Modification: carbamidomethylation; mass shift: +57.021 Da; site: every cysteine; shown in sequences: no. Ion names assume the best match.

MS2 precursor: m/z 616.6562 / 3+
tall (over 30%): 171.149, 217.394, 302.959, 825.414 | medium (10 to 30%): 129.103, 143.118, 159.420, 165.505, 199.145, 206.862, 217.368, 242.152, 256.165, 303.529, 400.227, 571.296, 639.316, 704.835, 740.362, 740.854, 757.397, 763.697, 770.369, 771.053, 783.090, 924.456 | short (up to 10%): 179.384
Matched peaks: y11++ = 639.316, y12++ +M = 704.835, y13++ +A = 740.362, y15++ +GL = 825.414, b2 +VV = 199.145, b3 +G = 256.165, a2 = 171.149, int GLA = 242.152
Rank 1: VVGLAMGTKDKEDEVTR
Assignment confidence: highly likely
Alternative assignments: n/a
PTMs: none
Molecular formula: C77H134N22O28S
Monoisotopic mass: 1846.9459 Da
Intensity explained: 40%
Bonds covered: 5 of 16
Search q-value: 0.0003
Protein's organism: Homo sapiens
Observed mass: 1846.947 Da

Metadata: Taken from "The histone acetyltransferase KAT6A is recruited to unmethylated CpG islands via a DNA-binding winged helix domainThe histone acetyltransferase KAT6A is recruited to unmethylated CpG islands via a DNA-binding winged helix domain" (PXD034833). Sample source (organism): Homo sapiens. Recorded for this sample: strain: HEK293; material: cells; extract: FLAG immunoprecipitation. Proteins were digested with trypsin. Acquisition: HCD on Q Exactive HF.